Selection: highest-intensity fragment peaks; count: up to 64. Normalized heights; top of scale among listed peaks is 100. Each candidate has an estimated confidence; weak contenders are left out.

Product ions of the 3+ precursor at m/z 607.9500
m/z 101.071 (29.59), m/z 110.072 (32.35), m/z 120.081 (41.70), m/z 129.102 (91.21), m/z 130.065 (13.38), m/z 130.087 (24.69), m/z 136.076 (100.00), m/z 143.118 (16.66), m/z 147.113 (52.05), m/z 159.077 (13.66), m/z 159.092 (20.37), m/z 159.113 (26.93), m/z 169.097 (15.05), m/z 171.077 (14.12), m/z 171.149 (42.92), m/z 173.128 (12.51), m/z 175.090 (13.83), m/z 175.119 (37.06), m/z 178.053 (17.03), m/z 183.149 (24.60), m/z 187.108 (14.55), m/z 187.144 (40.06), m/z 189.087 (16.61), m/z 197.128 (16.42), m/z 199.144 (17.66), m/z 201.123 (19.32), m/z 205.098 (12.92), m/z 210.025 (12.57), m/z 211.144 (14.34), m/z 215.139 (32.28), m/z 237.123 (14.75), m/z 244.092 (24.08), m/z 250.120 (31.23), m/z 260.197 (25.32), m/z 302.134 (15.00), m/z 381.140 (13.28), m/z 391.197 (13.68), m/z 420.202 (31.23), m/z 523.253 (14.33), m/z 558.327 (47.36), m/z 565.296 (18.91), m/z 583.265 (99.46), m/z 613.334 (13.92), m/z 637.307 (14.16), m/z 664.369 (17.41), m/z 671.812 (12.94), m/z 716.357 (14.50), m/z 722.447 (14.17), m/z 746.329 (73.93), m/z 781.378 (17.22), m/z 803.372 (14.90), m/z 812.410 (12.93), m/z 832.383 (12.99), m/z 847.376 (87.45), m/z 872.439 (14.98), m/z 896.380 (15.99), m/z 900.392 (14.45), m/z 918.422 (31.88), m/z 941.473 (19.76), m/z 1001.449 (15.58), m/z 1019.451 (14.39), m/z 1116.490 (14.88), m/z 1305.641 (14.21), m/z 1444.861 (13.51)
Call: ITSVDTADTATYYC[Propionamide]AR
Estimated confidence: more likely than not, 75%
Other candidates: something else (less likely, 25%)
Labelled peaks:
175.119  y1 +R
420.202  y3 +C[Propionamide]A
583.265  y4 +Y
746.329  y5 +Y
847.376  y6 +T
918.422  y7 +A
215.139  b2 +IT
803.372  b8
1001.449  y8-18
197.128  b2-18
187.144  a2
302.134  int(SVD)
136.076  Imm-Y

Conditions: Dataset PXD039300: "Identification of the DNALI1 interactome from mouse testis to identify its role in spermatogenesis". The origin of the sample is Mus musculus. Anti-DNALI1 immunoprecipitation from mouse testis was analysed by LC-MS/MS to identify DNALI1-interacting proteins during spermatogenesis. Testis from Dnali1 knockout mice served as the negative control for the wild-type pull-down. Sample details: material: testis; genotype: wild type; treatment: anti-DNALI1 immunoprecipitation; extract: anti-DNALI1 immunoprecipitate; method: Orbitrap Fusion HCD DDA. Protein cleavage by trypsin. These are deconvoluted peaks, so an ion of higher charge, the precursor included, can appear at its 1+ m/z.